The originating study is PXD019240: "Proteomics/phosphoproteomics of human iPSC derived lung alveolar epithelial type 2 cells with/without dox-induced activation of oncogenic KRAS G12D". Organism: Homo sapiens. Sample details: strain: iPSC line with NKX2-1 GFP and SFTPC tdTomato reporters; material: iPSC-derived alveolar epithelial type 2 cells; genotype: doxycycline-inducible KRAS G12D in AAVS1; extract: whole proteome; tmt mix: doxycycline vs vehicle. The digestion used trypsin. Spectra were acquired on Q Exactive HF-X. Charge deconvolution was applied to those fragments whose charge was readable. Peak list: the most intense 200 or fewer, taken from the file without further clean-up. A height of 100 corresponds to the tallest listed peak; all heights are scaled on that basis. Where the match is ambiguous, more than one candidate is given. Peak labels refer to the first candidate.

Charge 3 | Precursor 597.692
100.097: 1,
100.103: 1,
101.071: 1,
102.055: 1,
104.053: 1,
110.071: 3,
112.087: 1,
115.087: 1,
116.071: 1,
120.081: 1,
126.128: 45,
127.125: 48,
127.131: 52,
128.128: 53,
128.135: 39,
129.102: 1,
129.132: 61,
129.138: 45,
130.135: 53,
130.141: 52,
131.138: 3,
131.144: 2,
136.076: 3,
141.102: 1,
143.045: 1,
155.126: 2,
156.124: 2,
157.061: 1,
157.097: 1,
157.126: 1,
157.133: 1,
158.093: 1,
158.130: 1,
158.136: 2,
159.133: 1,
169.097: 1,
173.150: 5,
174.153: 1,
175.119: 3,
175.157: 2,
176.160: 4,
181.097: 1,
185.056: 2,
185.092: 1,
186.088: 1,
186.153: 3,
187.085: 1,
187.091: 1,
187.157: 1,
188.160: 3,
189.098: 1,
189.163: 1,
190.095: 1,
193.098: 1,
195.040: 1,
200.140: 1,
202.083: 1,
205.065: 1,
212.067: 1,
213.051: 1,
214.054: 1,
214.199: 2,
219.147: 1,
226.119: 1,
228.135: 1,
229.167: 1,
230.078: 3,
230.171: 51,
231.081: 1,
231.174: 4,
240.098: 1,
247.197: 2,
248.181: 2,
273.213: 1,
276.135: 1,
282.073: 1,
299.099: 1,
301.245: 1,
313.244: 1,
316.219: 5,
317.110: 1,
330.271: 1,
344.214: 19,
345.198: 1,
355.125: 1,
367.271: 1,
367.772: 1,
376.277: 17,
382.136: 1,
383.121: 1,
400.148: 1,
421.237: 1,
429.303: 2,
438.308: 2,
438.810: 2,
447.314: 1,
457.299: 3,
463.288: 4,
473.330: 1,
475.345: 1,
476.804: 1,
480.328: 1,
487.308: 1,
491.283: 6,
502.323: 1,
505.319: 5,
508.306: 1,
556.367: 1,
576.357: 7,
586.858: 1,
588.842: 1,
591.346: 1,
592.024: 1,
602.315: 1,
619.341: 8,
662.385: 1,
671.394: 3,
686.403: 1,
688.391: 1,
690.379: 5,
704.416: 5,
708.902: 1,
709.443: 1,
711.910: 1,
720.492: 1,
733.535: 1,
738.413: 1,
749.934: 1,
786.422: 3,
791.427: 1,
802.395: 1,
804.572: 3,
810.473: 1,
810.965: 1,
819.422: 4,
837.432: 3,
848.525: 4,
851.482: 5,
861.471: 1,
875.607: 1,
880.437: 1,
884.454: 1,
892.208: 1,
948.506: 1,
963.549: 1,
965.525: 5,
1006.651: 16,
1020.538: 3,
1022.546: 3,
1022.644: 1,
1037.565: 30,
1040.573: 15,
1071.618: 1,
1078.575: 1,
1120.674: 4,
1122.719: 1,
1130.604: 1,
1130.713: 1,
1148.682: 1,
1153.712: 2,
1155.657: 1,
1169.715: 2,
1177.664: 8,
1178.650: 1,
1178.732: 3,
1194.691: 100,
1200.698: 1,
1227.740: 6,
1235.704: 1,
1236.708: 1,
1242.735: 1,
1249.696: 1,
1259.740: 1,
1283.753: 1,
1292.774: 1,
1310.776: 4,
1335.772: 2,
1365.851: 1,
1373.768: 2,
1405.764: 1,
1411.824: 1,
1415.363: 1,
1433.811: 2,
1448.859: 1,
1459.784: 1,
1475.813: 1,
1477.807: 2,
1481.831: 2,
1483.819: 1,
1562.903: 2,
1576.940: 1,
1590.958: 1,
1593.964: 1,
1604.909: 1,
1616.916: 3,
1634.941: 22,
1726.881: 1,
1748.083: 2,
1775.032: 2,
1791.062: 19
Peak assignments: imm Q (101.07), reporter (126.13), reporter (127.13), reporter (127.13), reporter (128.13), reporter (128.14), reporter (129.13), reporter (129.14), reporter (130.14), reporter (130.14), reporter (131.14), reporter (131.14), intact tag (230.17), intact tag M+1 (231.17), a1 (316.22), b1 (344.21), y1 (376.28), a2 (429.30), b2 (457.30), y2-NH3 (487.31), b3 (556.37), b4 (671.39), b5 (786.42), y6 (1120.67), b7 (1200.70), y7 (1235.70), y7 M+1 (1236.71), parent (1791.06)
Ranking: {"[+229.1629]-NIVDDGK[+229.1629]SQK[+229.1629]": "highly likely, 90%"}
Modifications: a TMT 6/10/11-plex tag on the N-terminus, a TMT 6/10/11-plex tag on K7 and a TMT 6/10/11-plex tag on K10
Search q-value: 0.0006
Source protein: tRNA (adenine(58)-N(1))-methyltransferase non-catalytic subunit TRM6 (TRMT6, Q9UJA5)
Organism: Homo sapiens
Measured neutral mass: 1790.054 Da
Order taken from the database: G6-K7, S8-Q9